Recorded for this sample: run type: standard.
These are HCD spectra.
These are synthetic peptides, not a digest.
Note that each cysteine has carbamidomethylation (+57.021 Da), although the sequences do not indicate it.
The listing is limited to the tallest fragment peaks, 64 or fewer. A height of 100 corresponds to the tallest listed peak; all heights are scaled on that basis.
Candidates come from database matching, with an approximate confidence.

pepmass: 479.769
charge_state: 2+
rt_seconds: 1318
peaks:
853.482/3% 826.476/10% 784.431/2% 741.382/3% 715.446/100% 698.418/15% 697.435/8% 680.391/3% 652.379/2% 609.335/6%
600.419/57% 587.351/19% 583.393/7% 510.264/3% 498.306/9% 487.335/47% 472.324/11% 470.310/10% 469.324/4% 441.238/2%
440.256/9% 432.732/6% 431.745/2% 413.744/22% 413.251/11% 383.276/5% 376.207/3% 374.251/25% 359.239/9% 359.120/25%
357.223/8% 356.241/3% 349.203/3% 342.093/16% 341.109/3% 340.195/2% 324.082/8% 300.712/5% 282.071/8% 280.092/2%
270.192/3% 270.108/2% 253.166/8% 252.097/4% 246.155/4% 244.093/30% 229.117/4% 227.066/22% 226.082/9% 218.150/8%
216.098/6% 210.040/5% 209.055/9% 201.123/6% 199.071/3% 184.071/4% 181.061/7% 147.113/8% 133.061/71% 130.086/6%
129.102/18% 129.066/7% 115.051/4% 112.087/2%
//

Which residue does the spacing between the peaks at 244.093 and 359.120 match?
Spacing 115.027 -> aspartate (D), residue mass 115.027.

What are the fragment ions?
112.09: imm(R-NH3) | 129.10: y_1-H2O | 130.09: y_1-NH3 | 147.11: y_1 | 201.12: y_2-NH3 | 216.10: a_2 | 218.15: y_2 | 226.08: b_2-H2O | 227.07: b_2-NH3 | 229.12: int DL | 244.09: b_2 | 270.19: int LR | 300.71: y_5++ | 341.11: b_3-H2O | 342.09: b_3-NH3 | 356.24: y_3-H2O | 357.22: y_3-NH3 | 359.12: b_3 | 374.25: y_3 | 383.28: int LLR | 413.25: y_7-H2O++ | 413.74: y_7-NH3++ | 469.32: y_4-H2O | 470.31: y_4-NH3 | 487.34: y_4 | 498.31: int DLLR | 583.39: y_5-NH3 | 600.42: y_5 | 697.44: y_6-H2O | 698.42: y_6-NH3 | 715.45: y_6 | 741.38: b_6 | 826.48: y_7-NH3

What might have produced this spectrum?
DQDLLRAK
ID confidence: confident, 99%
Next best: none in contention

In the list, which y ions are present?
y1, y2, y3, y4, y5 and y6.

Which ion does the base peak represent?
m/z 715.446 = y_6; the last 6 residues (DLLRAK), charge 1+.

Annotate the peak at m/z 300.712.
m/z: 300.712 | Ion: y_5++ | Description: the last 5 residues (LLRAK), charge 2+

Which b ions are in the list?
b2, b3 and b6.